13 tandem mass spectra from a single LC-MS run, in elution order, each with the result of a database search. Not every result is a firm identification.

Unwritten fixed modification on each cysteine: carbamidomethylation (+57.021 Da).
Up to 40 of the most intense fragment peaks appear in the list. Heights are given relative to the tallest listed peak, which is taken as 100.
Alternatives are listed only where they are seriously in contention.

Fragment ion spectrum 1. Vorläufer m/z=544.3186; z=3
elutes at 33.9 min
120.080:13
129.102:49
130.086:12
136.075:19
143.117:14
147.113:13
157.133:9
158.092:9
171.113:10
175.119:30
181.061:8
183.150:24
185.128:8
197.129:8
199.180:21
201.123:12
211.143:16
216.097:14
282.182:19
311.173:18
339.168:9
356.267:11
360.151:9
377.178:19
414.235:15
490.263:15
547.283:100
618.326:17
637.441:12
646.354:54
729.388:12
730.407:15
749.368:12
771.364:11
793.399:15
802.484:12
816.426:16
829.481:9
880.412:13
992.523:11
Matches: {"KKVPLALSM[Oxidation]VGLSDR selected as M+1": "99%"}
What each peak is:
  175.119 y1
  377.178 y3
  490.263 y4
  547.283 y5
  646.354 y6
  129.102 b2^2
  356.267 b3
  637.441 b6
  158.092 y1-NH3
  360.151 y3-NH3
  729.388 y7-CH4SO
  816.426 y8-CH4SO
  143.117 internal GL-CO
  157.133 internal LA-CO
  171.113 internal GL
  183.150 internal PL-CO
  185.128 internal LA
  197.129 internal VP
  201.123 internal LS
  211.143 internal PL
  282.182 internal PLA

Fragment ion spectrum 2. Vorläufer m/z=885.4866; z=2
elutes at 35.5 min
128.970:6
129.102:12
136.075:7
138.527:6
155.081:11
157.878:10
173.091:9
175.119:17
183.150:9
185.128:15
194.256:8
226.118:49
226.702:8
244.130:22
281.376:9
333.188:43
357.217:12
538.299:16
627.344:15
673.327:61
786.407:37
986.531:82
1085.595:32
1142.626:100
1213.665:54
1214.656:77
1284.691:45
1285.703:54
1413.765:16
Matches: {"ATALQAAGVTVLPAGDGTR selected as M+1": "99%"}
What each peak is:
  175.119 y1
  333.188 y3
  673.327 y7
  786.407 y8
  986.531 y10
  1085.595 y11
  1142.626 y12
  1213.665 y13
  1284.691 y14
  173.091 b2
  244.130 b3
  357.217 b4
  627.344 b7
  155.081 b2-H2O
  226.118 b3-H2O
  538.299 b6-H2O
  185.128 internal AL
  1285.703 y14+i

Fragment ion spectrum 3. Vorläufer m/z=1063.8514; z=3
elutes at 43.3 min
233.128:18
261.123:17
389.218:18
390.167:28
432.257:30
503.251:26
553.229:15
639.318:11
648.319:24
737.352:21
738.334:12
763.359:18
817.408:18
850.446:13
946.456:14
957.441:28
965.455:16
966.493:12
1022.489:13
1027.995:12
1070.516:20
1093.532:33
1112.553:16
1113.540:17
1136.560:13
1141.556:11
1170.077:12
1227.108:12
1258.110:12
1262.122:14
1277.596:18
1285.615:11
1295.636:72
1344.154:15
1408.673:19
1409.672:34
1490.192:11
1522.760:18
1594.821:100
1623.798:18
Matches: {"LPYEYALDGISN[Deamidated]TQTINPGALGHSEDERK": "35%", "LPYEYALDGISNTQ[Deamidated]TINPGALGHSEDERK": "20%"}
What each peak is (first sequence):
  432.257 y3
  763.359 y6
  957.441 y8
  1070.516 y9
  1141.556 y10
  1295.636 y12
  648.319 y12^2
  1409.672 y13
  1522.760 y14
  1623.798 y15
  1027.995 y19^2
  1227.108 y23^2
  1344.154 y25^2
  1408.673 y26^2
  1490.192 y27^2
  503.251 b4
  737.352 b6
  850.446 b7
  965.455 b8
  1022.489 b9
  639.318 y12-H2O^2
  233.128 internal PY-CO
  261.123 internal PY
  390.167 internal PYE
  553.229 internal PYEY

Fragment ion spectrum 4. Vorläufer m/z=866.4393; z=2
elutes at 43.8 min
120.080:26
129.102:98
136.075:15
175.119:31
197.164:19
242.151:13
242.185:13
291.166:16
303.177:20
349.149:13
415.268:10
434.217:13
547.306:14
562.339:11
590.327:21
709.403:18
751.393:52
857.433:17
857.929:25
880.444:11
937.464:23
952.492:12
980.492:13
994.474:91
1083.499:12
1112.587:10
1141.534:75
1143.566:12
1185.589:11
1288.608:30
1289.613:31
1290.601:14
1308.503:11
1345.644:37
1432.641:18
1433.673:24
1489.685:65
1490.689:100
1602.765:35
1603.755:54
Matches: {"KLGSGFFGGEGFIMQR selected as M+1": "99%"}
What each peak is:
  175.119 y1
  303.177 y2
  434.217 y3
  547.306 y4
  751.393 y6
  880.444 y7
  937.464 y8
  994.474 y9
  1141.534 y10
  1288.608 y11
  1345.644 y12
  1432.641 y13
  1489.685 y14
  1602.765 y15
  242.185 b2
  590.327 b6
  980.492 b10
  952.492 a10
  857.433 precursor-NH3^2
  349.149 internal GSGF
  120.080 immonium F
  857.929 precursor-NH3^2+i
  1289.613 y11+i
  1490.689 y14+i

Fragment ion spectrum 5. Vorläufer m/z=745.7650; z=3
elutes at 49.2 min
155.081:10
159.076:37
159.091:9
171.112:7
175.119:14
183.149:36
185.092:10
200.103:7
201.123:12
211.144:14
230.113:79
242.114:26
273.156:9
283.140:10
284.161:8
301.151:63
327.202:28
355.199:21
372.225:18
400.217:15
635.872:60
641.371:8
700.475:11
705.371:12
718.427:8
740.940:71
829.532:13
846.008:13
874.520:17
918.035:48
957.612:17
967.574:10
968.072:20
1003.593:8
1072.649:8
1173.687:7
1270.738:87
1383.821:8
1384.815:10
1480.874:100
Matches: {"TGAAVSGPIPLPTDKEVVTILR selected as M+1": "99%"}
What each peak is:
  175.119 y1
  700.475 y6
  957.612 y8
  1173.687 y10
  1270.738 y11
  635.872 y11^2
  1383.821 y12
  1480.874 y13
  740.940 y13^2
  846.008 y15^2
  874.520 y16^2
  918.035 y17^2
  967.574 y18^2
  159.076 b2
  230.113 b3
  301.151 b4
  400.217 b5
  283.140 b4-H2O
  273.156 a4
  372.225 a5
  155.081 internal GP
  171.112 internal AV
  183.149 internal PI-CO
  200.103 internal GAA
  201.123 internal VT
  211.144 internal PI
  242.114 internal SGP
  355.199 internal SGPI
  968.072 y18^2+i
  1384.815 y12+i

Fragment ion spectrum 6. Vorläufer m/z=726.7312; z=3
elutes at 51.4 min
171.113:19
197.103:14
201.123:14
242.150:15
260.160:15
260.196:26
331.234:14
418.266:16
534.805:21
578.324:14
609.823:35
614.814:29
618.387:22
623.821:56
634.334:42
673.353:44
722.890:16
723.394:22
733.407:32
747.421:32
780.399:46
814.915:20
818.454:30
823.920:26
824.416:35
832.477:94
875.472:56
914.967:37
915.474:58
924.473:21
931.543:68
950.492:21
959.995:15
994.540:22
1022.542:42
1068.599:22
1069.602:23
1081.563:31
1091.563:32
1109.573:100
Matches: {"RTFATGIAGFSHVVDSLSAIK selected as M+1": "99%"}
What each peak is:
  260.196 y2
  331.234 y3
  418.266 y4
  618.387 y6
  733.407 y7
  832.477 y8
  931.543 y9
  1068.599 y10
  534.805 y10^2
  578.324 y11^2
  634.334 b6
  747.421 b7
  818.454 b8
  875.472 b9
  1022.542 b10
  1109.573 b11
  623.821 b12^2
  673.353 b13^2
  722.890 b14^2
  780.399 b15^2
  823.920 b16^2
  201.123 y4-NH3^2
  1091.563 b11-H2O
  614.814 b12-H2O^2
  814.915 b16-H2O^2
  914.967 b18-H2O^2
  915.474 b18-NH3^2
  950.492 b19-H2O^2
  171.113 internal GI
  242.150 internal GIA
  723.394 b14^2+i
  824.416 b16^2+i
  1069.602 y10+i

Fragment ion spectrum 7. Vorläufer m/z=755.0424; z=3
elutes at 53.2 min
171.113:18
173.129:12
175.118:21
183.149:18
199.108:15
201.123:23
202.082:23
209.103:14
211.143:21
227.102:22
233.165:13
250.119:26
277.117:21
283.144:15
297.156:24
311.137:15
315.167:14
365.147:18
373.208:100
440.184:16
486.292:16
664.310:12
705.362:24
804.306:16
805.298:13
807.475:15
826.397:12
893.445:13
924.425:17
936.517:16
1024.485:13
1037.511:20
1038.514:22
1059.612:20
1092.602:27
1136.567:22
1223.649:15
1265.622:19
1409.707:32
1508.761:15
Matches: {"ISNYFEVGEMGVEHALLPEK selected as M+1": "99%"}
What each peak is:
  373.208 y3
  486.292 y4
  807.475 y7
  936.517 y8
  1092.602 y10
  1223.649 y11
  1409.707 y13
  705.362 y13^2
  1508.761 y14
  201.123 b2
  315.167 b3
  297.156 b3-H2O
  173.129 a2
  183.149 internal LP-CO
  199.108 internal PE-CO
  202.082 internal SN
  209.103 internal HA
  211.143 internal LP
  227.102 internal PE
  277.117 internal FE
  283.144 internal YF-CO
  311.137 internal YF
  365.147 internal SNY
  440.184 internal YFE

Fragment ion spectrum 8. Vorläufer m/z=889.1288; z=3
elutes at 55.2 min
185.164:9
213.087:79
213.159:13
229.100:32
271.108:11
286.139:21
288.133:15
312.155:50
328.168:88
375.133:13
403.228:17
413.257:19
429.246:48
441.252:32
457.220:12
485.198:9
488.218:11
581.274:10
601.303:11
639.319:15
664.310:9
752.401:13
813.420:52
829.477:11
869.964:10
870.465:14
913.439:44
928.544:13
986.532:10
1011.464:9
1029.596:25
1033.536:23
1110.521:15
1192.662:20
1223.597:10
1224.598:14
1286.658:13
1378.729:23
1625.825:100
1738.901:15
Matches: {"WTPDVPMVIPEINADHYAVIGAQK selected as M+1": "90%"}
What each peak is:
  403.228 y4
  986.532 y9
  1286.658 y12
  1625.825 y15
  813.420 y15^2
  1738.901 y16
  869.964 y16^2
  1033.536 y19^2
  288.133 b2
  1378.729 b12
  581.274 b5-H2O
  312.155 internal PDV
  328.168 internal VPM
  441.252 internal PMVI
  639.319 internal PDVPMV
  870.465 y16^2+i

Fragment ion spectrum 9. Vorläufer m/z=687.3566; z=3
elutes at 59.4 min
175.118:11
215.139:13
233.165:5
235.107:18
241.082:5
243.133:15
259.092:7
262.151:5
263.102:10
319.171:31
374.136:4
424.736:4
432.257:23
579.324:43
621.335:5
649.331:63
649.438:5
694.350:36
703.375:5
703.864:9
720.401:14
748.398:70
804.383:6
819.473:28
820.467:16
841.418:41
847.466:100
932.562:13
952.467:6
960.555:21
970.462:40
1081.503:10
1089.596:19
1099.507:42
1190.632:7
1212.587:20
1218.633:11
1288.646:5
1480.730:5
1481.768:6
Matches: {"RYVTEVVLEEFDFIGSR selected as M+1": "99%"}
What each peak is:
  175.118 y1
  262.151 y2
  319.171 y3
  432.257 y4
  579.324 y5
  694.350 y6
  841.418 y7
  970.462 y8
  1099.507 y9
  1212.587 y10
  649.331 b5
  748.398 b6
  847.466 b7
  960.555 b8
  1089.596 b9
  1218.633 b10
  1480.730 b12
  1081.503 y9-H2O
  621.335 a5
  720.401 a6
  819.473 a7
  1190.632 a10
  215.139 internal LE-CO
  235.107 internal FD-CO
  241.082 internal EE-H2O
  243.133 internal LE
  259.092 internal EE
  263.102 internal FD

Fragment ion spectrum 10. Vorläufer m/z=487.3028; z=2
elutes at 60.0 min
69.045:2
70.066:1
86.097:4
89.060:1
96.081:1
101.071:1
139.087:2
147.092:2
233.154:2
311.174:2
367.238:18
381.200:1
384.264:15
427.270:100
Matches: none found

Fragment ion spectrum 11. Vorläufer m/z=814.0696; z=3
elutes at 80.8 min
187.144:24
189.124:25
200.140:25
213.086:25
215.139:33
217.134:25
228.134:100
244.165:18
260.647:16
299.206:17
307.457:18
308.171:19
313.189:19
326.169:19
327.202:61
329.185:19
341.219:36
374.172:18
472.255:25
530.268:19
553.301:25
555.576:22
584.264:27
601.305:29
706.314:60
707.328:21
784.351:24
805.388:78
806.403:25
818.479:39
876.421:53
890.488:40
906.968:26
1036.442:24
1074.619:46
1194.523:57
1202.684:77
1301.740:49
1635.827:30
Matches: {"AGNKGYDVACSAIEMINLIETIG selected as M+1": "85%"}
What each peak is:
  189.124 y2
  706.314 b7
  805.388 b8
  876.421 b9
  1036.442 b10
  1194.523 b12
  784.351 b15^2
  341.219 internal INL
  374.172 internal IEM

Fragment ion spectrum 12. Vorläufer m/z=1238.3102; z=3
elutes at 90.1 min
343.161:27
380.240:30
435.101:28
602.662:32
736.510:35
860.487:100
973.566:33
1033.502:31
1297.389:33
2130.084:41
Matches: {"EAAAALDEPIEPITLYQEAQEIQDVLPIENFLK selected as M+2": "55%"}
What each peak is:
  860.487 y7
  973.566 y8
  343.161 b4

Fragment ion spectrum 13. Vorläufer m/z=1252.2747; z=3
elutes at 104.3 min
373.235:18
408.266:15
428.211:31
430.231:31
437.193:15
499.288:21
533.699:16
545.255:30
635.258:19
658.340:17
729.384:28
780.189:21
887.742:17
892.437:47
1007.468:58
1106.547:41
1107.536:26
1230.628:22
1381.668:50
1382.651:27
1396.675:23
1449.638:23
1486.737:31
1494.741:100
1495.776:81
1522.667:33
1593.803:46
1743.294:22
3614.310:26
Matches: {"GLQEVFDDIHEITDYTGN[Deamidated]LVLQFVDYAIDGEPK": "45%", "GLQEVFDDIHEITDYTGNLVLQFVDYAIDGEPK selected as M+1": "40%"}
What each peak is (first sequence):
  430.231 y4
  545.255 y5
  658.340 y6
  729.384 y7
  892.437 y8
  1007.468 y9
  1106.547 y10
  1381.668 y12
  1494.741 y13
  1593.803 y14
  428.211 b4
  1396.675 b12

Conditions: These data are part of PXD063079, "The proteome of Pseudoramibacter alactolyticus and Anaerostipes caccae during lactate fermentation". Species in the dataset: Anaerostipes caccae and Pseudoramibacter alactolyticus. The sample: material: cells; time: mid-exponential phase. The digesting enzyme was trypsin. Data were collected with HCD fragmentation on Q Exactive.